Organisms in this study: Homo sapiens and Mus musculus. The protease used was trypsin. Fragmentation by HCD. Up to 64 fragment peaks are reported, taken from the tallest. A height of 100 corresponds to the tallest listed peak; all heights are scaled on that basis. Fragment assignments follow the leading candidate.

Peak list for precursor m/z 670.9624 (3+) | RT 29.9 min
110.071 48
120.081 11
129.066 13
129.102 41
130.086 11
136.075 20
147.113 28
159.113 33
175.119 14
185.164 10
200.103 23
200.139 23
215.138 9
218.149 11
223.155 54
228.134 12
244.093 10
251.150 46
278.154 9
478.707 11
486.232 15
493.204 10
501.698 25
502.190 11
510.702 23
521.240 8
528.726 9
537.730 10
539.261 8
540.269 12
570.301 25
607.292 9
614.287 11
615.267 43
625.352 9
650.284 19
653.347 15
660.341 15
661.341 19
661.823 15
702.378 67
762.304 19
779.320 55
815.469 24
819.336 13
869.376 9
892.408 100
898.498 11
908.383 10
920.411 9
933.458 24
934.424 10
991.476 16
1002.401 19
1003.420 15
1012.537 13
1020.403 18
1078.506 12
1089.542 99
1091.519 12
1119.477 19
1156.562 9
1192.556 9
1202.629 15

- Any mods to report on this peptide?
  Yes, this peptide carries deamidation on N1 and oxidation on M6.

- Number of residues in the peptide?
  It has 17 residues.

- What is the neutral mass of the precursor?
  Applying (m/z − 1.00728) × 3 yields 2009.865 Da.

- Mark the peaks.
  129.102 (y1-H2O), 130.086 (y1-NH3), 147.113 (y1), 278.154 (y2), 486.232 (b4), 501.698 (b9-H2O++), 502.190 (b9-NH3++), 510.702 (b9++), 521.240 (y4), 615.267 (b5), 650.284 (y5), 762.304 (b6), 779.320 (y6), 819.336 (b7), 869.376 (b8-CH4SO), 892.408 (y7), 991.476 (y8), 1002.401 (b9-H2O), 1020.403 (b9), 1078.506 (y9), 1119.477 (b10), 1192.556 (y10)

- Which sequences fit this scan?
  N(+0.98)RDVEM(+15.99)GNSVIEENEMK (95%)

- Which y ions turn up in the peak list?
  y1, y2, y4, y5, y6, y7, y8, y9 and y10.